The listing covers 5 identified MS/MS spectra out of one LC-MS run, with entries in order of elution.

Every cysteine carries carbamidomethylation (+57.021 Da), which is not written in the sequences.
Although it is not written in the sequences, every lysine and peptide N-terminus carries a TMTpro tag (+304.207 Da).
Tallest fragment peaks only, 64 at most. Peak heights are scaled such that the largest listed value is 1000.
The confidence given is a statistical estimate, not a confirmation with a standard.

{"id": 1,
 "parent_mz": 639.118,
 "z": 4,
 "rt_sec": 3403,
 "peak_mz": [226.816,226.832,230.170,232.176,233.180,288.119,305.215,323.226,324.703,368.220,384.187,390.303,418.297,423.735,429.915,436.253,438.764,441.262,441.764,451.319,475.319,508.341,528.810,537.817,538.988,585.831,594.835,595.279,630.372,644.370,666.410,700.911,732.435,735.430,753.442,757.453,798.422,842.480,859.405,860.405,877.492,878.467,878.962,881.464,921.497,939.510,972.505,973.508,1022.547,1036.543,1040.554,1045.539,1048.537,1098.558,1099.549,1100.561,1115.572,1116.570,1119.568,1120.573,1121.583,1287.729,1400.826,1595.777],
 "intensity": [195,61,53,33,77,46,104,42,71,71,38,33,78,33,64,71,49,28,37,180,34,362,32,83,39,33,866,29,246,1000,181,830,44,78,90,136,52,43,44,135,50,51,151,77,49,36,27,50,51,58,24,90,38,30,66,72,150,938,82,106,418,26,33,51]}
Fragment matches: 451.319 is y(1) +K; 508.341 is y(2) +G; 666.410 is y(4) +GT; 753.442 is y(5) +S; 939.510 is y(7) +GE; 1040.554 is y(8) +T; 438.764 is b(5)(2+); 537.817 is b(7)(2+) +PT; 594.835 is b(8)(2+) +N; 1287.729 is b(9) +V; 644.370 is b(9)(2+); 1400.826 is b(10) +L; 700.911 is b(10)(2+); 757.453 is b(11)(2+) +I; 324.703 is y(4)-H2O(2+); 735.430 is y(5)-H2O; 368.220 is y(5)-H2O(2+); 921.497 is y(7)-H2O; 1022.547 is y(8)-H2O; 528.810 is b(7)-H2O(2+); 585.831 is b(8)-H2O(2+); 288.119 is internal-TGE; 305.215 is intact tag
Proposed peptides: {"RVSQTPTNVLITGESGTGK": 0.99}

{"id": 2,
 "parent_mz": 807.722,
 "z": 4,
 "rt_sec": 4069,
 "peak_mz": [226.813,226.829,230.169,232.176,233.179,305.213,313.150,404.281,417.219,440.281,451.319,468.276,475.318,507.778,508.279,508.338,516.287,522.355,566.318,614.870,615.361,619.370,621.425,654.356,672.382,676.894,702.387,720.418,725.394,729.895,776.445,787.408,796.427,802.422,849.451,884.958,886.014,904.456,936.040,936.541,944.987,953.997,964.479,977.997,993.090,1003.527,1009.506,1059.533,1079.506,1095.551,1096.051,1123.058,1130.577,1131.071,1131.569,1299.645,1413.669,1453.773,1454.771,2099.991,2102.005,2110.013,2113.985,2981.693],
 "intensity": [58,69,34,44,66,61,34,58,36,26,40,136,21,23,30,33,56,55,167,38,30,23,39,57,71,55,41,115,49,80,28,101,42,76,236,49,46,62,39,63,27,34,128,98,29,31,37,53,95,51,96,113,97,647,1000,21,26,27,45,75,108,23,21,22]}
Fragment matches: 451.319 is y(1) +K; 522.355 is y(2) +A; 621.425 is y(3) +V; 936.040 is y(13)(2+); 404.281 is b(1) +V; 619.370 is b(3) +SQ; 720.418 is b(4) +T; 305.213 is intact tag; 936.541 is y(13)(2+) M+1
Proposed peptides: {"VSQTPTNVLITGESGTGKEVVAK": 0.90}
Probably co-isolated: YWAAKDDDFSVVQNR (3+, m/z 808.09): 417.219 is y(3); 516.287 is y(4); 654.356 is b(2); 702.387 is y(6); 725.394 is b(3); 796.427 is b(4); 849.451 is y(7); 964.479 is y(8); 1079.506 is y(9)

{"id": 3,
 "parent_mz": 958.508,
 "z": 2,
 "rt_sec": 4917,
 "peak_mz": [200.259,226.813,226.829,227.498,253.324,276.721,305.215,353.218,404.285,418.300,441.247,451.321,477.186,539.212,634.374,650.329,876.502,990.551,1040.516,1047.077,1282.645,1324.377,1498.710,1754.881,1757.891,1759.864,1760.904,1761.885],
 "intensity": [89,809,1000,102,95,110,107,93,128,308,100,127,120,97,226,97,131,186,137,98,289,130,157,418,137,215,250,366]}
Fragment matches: 650.329 is y(6); 1040.516 is y(9) +NIY; 1282.645 is y(11) +LE; 1498.710 is y(13) +TD; 418.300 is b(1) +L; 634.374 is b(3) +TD; 876.502 is b(5) +LE; 990.551 is b(6) +N; 305.215 is intact tag
Proposed peptides: {"LTDLENIYGPSSFR": 0.90}

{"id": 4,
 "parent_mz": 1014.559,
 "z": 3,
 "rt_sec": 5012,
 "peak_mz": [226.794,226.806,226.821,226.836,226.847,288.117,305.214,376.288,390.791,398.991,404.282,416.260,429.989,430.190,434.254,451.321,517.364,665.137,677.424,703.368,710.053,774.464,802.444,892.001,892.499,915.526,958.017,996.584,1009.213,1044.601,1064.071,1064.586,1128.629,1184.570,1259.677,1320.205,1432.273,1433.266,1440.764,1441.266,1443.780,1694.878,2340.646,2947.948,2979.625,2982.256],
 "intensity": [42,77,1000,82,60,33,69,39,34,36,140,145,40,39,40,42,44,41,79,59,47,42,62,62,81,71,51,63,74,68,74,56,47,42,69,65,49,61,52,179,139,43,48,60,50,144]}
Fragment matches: 416.260 is y(4); 703.368 is y(7) +ATD; 802.444 is y(8) +V; 915.526 is y(9) +L; 1128.629 is y(11) +NV; 1259.677 is y(12) +M; 404.282 is b(1) +V; 517.364 is b(2) +I; 774.464 is b(4) +EQ; 677.424 is b(6)(2+) +FK; 892.001 is b(10)(2+); 1064.071 is b(13)(2+) +MNV; 996.584 is y(10)-H2O; 376.288 is a(1); 288.117 is internal-ATD; 305.214 is intact tag; 892.499 is b(10)(2+) M+1
Proposed peptides: {"VIEQFKAENDMNVLVATDVAAR": 0.90}

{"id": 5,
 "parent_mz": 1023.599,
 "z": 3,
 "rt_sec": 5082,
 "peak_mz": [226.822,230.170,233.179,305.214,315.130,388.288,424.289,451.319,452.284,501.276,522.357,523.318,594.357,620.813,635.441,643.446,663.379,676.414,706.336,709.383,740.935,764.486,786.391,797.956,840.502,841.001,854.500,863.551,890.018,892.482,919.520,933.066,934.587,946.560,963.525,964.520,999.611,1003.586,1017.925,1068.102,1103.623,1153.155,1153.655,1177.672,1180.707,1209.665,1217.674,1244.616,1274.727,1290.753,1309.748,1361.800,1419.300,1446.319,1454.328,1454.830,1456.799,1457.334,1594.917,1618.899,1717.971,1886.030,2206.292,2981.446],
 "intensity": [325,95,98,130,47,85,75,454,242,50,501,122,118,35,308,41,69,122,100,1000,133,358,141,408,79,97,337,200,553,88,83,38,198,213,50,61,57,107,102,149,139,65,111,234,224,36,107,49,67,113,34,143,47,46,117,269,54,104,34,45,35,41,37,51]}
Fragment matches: 451.319 is y(1) +K; 522.357 is y(2) +A; 635.441 is y(3) +I; 764.486 is y(4) +E; 863.551 is y(5) +V; 934.587 is y(6) +A; 1177.672 is y(8) +NE; 1290.753 is y(9) +I; 1361.800 is y(10) +A; 1717.971 is y(13) +ENI; 1180.707 is y(16)(2+) +PIK; 452.284 is b(1) +F; 523.318 is b(2) +A; 594.357 is b(3) +A; 709.383 is b(4) +D; 919.520 is b(6) +PI; 676.414 is b(7)(2+) +K; 740.935 is b(8)(2+) +E; 1594.917 is b(9) +N; 797.956 is b(9)(2+); 854.500 is b(10)(2+) +I; 890.018 is b(11)(2+) +A; 946.560 is b(12)(2+) +I; 1003.586 is b(13)(2+) +N; 1068.102 is b(14)(2+) +E; 1103.623 is b(15)(2+) +A; 1153.155 is b(16)(2+) +V; 1217.674 is b(17)(2+) +E; 1309.748 is b(19)(2+) +IA; 424.289 is a(1); 1017.925 is precursor-NH3(3+); 315.130 is internal-NEA; 643.446 is internal-PIK; 999.611 is internal-PIKENI; 305.214 is intact tag; 1153.655 is b(16)(2+) M+1
Proposed peptides: {"FAADPIKENIAINEAVEIAK": 0.99}

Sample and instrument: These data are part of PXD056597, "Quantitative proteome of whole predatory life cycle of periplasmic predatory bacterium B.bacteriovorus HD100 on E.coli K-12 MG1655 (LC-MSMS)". Sampled organism(s): Bdellovibrio bacteriovorus HD100. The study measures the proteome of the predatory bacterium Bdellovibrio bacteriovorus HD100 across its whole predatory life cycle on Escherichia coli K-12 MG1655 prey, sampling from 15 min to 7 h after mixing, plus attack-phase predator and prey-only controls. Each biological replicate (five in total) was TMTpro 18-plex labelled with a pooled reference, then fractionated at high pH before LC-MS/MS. Sample details: strain: HD100 and K-12 MG1655; material: cell pellet; genotype: wild type; medium: Ca/HEPES buffer. Cleavage enzyme: trypsin. Mass spectrometer: Orbitrap Fusion Lumos.